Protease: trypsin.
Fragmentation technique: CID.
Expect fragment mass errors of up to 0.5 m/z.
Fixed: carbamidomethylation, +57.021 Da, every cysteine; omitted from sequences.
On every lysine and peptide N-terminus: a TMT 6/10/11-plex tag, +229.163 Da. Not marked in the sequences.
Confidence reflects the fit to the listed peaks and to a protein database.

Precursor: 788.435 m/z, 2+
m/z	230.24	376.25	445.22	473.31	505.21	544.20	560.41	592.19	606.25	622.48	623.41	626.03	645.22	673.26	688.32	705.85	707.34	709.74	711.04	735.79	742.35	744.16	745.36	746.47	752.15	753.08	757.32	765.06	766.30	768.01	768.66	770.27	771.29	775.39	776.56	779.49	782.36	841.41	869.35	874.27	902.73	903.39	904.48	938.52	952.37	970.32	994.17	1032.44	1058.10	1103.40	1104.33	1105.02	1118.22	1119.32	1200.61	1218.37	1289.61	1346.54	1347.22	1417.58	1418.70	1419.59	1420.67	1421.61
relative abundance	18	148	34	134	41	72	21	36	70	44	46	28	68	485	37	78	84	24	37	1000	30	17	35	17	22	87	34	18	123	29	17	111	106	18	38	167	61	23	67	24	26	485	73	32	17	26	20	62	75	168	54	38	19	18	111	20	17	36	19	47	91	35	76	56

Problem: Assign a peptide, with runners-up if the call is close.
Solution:
1. GGEAEPVTTEK (0.99)

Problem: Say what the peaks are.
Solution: y1 (376.25); a3 (445.22); b3 (473.31); y2 (505.21); b4 (544.20); y3 (606.25); b5 (673.26); y4 (707.34); a6 (742.35); b6 (770.27); prec-H2O++ (779.49); a7 (841.41); b7 (869.35); y6 (903.39); y6 isotope (904.48); b8-H2O (952.37); b8 (970.32); y7 (1032.44); y8 (1103.40); y8 isotope (1104.33); b10 (1200.61); y10 (1289.61)

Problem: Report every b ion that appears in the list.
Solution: b3, b4, b5, b6, b7, b8 and b10.

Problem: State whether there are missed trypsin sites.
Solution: Missed sites: 0.

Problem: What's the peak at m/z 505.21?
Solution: What appears at m/z 505.21 is y2, namely the last 2 residues (EK), charge 1+.

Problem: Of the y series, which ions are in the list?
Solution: y1, y2, y3, y4, y6, y7, y8 and y10.